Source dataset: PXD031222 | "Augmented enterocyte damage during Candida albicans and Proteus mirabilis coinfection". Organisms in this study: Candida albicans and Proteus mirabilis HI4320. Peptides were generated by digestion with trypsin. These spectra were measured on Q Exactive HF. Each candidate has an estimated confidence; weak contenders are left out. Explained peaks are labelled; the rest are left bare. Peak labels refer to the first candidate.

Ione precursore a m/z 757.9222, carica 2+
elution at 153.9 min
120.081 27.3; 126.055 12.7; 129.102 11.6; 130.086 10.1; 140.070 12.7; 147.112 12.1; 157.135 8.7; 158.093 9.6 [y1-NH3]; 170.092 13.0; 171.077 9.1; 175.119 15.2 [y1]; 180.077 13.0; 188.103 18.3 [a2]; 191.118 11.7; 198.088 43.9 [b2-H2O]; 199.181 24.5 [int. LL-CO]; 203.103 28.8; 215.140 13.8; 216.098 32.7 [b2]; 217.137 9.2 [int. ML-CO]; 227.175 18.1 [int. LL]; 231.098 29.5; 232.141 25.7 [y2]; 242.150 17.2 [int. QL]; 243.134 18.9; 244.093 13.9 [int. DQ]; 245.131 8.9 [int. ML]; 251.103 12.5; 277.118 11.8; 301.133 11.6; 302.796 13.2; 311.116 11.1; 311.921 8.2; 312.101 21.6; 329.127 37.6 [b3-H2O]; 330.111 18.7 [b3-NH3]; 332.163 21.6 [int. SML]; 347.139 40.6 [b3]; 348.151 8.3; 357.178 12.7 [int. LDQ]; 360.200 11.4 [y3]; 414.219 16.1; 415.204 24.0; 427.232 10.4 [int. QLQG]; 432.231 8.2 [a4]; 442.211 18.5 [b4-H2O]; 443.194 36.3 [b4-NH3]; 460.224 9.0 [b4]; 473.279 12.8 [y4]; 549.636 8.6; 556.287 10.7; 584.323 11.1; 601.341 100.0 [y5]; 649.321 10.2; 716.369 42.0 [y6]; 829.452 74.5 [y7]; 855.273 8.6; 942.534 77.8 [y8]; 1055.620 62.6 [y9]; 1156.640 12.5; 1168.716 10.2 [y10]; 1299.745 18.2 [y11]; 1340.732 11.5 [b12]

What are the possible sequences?
QSMLLLLDQLQGR
Estimated confidence: almost certain

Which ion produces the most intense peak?
m/z 601.341 is assigned as y5, that is, the last 5 residues (QLQGR), charge 1+.